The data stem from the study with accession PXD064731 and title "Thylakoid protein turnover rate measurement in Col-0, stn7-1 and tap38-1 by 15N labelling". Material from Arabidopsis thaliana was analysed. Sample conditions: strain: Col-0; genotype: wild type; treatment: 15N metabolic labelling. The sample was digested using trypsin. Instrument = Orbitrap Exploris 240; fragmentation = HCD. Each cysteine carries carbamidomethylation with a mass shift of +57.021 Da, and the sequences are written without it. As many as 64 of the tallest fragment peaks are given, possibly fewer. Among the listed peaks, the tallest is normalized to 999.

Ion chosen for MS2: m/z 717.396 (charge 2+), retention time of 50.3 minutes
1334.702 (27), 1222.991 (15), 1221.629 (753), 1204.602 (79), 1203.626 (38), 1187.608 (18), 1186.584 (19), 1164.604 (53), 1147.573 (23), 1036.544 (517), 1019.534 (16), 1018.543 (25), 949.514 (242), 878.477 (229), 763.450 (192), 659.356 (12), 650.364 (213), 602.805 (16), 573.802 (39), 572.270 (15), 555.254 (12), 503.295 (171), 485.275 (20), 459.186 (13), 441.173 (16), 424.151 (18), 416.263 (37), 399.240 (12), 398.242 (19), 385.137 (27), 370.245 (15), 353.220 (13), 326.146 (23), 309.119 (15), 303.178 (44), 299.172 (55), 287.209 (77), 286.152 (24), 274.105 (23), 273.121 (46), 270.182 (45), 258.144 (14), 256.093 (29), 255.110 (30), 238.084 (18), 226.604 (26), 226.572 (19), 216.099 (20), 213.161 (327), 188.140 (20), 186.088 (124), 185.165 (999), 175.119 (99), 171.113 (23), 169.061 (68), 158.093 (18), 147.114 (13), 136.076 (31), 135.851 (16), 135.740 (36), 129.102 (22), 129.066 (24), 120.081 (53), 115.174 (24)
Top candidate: VIGQSADLFSLQR
Assignment confidence: 99%
Elemental formula: C63H104N18O20 | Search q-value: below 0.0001 | Observed mass: 1432.777 Da
Identified fragments:
175.119,y1
303.178,y2
416.263,y3
503.295,y4
650.364,y5
763.450,y6
878.477,y7
949.514,y8
1036.544,y9
1164.604,y10
1221.629,y11
1334.702,y12
213.161,b2
270.182,b3
398.242,b4
485.275,b5
158.093,y1-NH3
286.152,y2-NH3
399.240,y3-NH3
1018.543,y9-H2O
1147.573,y10-NH3
573.802,y10-H2O²⁺
1203.626,y11-H2O
1204.602,y11-NH3
602.805,y11-NH3²⁺
185.165,a2
370.245,a4
171.113,IG internal
186.088,GQ internal
216.099,QS internal
255.110,GQS-H2O internal
256.093,SAD-H2O internal
273.121,GQS internal
274.105,SAD internal
299.172,IGQ internal
120.081,Imm-F